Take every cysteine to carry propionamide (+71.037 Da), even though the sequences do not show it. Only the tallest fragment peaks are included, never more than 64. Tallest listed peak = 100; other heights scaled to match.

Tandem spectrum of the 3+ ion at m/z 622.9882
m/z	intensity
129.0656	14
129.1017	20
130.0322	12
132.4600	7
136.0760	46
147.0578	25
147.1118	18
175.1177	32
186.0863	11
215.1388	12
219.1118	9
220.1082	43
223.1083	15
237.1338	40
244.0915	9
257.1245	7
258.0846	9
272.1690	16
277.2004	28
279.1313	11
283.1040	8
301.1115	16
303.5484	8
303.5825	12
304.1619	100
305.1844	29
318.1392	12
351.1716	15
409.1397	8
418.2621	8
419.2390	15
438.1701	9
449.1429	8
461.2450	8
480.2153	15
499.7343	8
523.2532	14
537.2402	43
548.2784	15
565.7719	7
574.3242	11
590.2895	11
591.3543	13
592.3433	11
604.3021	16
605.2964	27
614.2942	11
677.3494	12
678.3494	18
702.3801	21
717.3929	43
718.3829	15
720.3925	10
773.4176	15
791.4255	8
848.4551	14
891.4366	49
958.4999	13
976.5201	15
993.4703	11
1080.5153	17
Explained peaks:
y1+	147.1118
y3+	305.1844
y4+	418.2621
y7+	717.3929
y8+	891.4366
b5+	592.3433
b6+	720.3925
b7+	791.4255
b8+	848.4551
b9+	976.5201
b11++	604.3021
y1-H2O+	129.1017
y11-NH3++	565.7719
b4-H2O+	461.2450
b5-H2O+	574.3242
b6-H2O+	702.3801
b7-H2O+	773.4176
b9-H2O+	958.4999
a2+	215.1388
int. QAG	257.1245
Proposed peptide: EIVHIQAGQCGNQIGTK - almost certain
Modified residues: only the fixed ones | Chemical formula: C78H131N25O26S | Precursor mass error: +0.5 ppm | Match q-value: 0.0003 | Protein match: Tubulin beta-6 chain (TUBB6, Q2HJ81) | Neutral mass: 1865.943 Da

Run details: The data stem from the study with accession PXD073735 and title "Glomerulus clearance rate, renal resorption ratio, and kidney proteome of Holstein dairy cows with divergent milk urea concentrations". organism=Bos taurus. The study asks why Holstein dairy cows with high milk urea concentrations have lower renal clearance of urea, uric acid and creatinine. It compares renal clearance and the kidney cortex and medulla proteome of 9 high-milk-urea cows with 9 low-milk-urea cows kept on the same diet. Sample conditions: strain: German Holstein; material: kidney cortex and medulla; medium: total mixed ration, 15% crude protein. Cleaved with trypsin. Instrument = Q Exactive HF.